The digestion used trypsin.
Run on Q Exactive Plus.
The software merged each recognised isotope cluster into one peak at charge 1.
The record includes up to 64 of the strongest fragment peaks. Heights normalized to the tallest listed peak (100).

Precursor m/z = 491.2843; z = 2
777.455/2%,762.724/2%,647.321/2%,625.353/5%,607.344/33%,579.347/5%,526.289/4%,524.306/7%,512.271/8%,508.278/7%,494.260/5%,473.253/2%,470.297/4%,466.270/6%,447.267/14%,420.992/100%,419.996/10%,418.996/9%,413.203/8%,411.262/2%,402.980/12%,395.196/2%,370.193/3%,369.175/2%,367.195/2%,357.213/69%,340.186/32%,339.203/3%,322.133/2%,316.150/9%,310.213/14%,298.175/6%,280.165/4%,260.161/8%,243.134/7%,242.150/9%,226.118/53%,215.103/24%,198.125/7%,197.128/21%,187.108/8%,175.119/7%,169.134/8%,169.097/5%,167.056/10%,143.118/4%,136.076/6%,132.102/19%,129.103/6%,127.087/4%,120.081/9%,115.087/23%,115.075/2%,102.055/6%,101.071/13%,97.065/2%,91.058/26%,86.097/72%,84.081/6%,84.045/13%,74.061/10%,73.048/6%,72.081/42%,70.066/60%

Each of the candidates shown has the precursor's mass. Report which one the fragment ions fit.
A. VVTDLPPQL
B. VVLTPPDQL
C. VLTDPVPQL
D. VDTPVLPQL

Result: D, VDTPVLPQL.

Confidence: 99%
Labelled peaks: immonium P 70.066, immonium V 72.081, immonium T 74.061, immonium Q-17 84.045, immonium L/I 86.097, immonium Q 101.071, y1 132.102, internal PV-28 169.134, a2 187.108, internal PV 197.128, internal PQ-28 198.125, b2 215.103, internal PQ 226.118, y2-18 242.150, y2-17 243.134, y2 260.161, internal TPV-18 280.165, internal TPV 298.175, internal PVL 310.213, b3 316.150, y3-18 339.203, y3-17 340.186, y3 357.213, b4-18 395.196, internal TPVL 411.262, b4 413.203, y4 470.297, b5-18 494.260, b5 512.271, b6-18 607.344, b6 625.353